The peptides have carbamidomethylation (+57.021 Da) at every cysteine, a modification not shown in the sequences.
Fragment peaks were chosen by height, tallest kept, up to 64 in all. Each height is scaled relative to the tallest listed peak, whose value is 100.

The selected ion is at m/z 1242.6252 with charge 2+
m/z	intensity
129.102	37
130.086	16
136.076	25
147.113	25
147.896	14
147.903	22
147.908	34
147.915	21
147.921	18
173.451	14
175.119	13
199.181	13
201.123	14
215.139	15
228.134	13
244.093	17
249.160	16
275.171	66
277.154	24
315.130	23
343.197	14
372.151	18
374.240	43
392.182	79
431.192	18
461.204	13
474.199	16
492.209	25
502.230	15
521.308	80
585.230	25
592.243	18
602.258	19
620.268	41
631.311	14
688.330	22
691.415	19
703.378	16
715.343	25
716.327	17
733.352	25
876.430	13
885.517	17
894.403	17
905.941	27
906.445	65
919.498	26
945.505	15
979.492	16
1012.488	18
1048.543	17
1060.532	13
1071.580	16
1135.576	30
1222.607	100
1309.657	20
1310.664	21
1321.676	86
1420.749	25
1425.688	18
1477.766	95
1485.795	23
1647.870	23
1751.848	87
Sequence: LYDLSMNGLGVVSSENNGIFVGAK
Confidence: 0.99
Modified residues: none; Elemental formula: C109H174N28O36S; Precursor error: -0.3 ppm; Cleavages seen: 16 of 23; Protein: PilZ domain-containing protein (SMUL_0180, A0AA86AKC1); Protein positions: 284-307; Organism: Sulfurospirillum multivorans; Observed mass: 2483.236 Da; Residues whose order the peaks leave open: L1-Y2, L4-N7, G18-I19, G22-A23
What each peak is: 147.113 [y1], 275.171 [y3], 374.240 [y4], 521.308 [y5], 691.415 [y7], 919.498 [y9], 1048.543 [y10], 1135.576 [y11], 1222.607 [y12], 1321.676 [y13], 1420.749 [y14], 1477.766 [y15], 1647.870 [y17], 277.154 [b2], 392.182 [b3], 894.403 [b8], 129.102 [y1-H2O], 130.086 [y1-NH3], 201.123 [y2-NH3], 249.160 [a2], 228.134 [int GLG], 244.093 [int EN], 343.197 [int GVVS], 136.076 [imm. Y]

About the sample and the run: The study covers Sulfurospirillum multivorans and Sulfurospirillum cavolei NBRC 109482. Sample conditions: material: cells; extract: crude extract, short SDS gel cleanup. Enzymatic digestion was performed using trypsin. Spectra from Orbitrap Fusion, fragmentation method HCD.